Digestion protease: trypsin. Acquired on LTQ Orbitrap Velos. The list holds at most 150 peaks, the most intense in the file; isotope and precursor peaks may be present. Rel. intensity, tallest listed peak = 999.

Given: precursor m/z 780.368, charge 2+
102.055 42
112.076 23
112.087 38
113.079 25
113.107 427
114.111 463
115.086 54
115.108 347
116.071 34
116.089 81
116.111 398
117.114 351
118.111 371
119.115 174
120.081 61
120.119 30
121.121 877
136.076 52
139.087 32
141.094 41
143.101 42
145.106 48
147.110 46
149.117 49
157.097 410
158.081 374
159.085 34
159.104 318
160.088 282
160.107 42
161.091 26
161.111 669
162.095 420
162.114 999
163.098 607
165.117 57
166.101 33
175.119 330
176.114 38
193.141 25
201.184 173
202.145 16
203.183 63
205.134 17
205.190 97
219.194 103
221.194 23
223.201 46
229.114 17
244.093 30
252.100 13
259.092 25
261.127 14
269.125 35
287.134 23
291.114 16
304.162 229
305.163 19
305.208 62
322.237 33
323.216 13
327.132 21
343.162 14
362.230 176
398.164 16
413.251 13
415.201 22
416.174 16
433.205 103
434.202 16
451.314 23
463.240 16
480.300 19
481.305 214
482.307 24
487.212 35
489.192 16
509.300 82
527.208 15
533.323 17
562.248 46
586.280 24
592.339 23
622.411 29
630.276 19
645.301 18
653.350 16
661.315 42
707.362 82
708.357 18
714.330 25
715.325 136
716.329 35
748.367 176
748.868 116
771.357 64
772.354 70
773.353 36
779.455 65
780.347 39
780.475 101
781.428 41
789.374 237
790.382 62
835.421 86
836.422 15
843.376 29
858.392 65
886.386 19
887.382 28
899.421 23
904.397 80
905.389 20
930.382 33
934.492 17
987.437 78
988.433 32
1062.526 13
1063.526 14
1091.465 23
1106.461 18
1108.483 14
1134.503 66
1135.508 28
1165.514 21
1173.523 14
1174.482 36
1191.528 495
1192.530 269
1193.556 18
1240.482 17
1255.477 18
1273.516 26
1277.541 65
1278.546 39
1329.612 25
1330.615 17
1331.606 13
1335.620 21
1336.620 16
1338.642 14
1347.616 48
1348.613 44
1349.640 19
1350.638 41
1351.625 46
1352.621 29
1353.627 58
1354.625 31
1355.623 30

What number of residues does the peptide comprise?
Peptide length = 10 residues.

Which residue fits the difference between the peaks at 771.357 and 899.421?
Spacing 128.064 -> glutamine (Q), residue mass 128.059.

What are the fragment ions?
175.119 [y1+], 304.162 [y2+], 433.205 [y3+], 562.248 [y4+], 661.315 [y5+], 789.374 [y6+], 904.397 [y7+], 362.230 [b1+], 509.300 [b2+], 771.357 [b4+], 899.421 [b5+], 287.134 [y2-NH3+], 415.201 [y3-H2O+], 416.174 [y3-NH3+], 772.354 [y6-NH3+], 886.386 [y7-H2O+], 887.382 [y7-NH3+], 987.437 [y8-CH4SO+], 1134.503 [y9-CH4SO+], 592.339 [b3-CH4SO+], 707.362 [b4-CH4SO+], 835.421 [b5-CH4SO+], 934.492 [b6-CH4SO+], 481.305 [a2+], 748.367 [p-CH4SO++], 102.055 [imm. E], 112.087 [imm. R-NH3], 113.107 [tag reporter], 114.111 [tag reporter], 115.108 [tag reporter], 116.111 [tag reporter], 117.114 [tag reporter], 118.111 [tag reporter], 119.115 [tag reporter], 120.119 [tag reporter], 121.121 [tag reporter], 305.163 [y2+ iso1], 482.307 [a2+ iso1], 748.868 [p-CH4SO++ iso1], 773.353 [y6-NH3+ iso1], 790.382 [y6+ iso1], 836.422 [b5-CH4SO+ iso1], 988.433 [y8-CH4SO+ iso1], 1135.508 [y9-CH4SO+ iso1]

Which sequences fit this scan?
{"[iTRAQ8plex]-GFM[Oxidation]DQVEEER": 0.99}

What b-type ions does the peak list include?
b1, b2, b4 and b5.

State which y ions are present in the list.
y1, y2, y3, y4, y5, y6 and y7.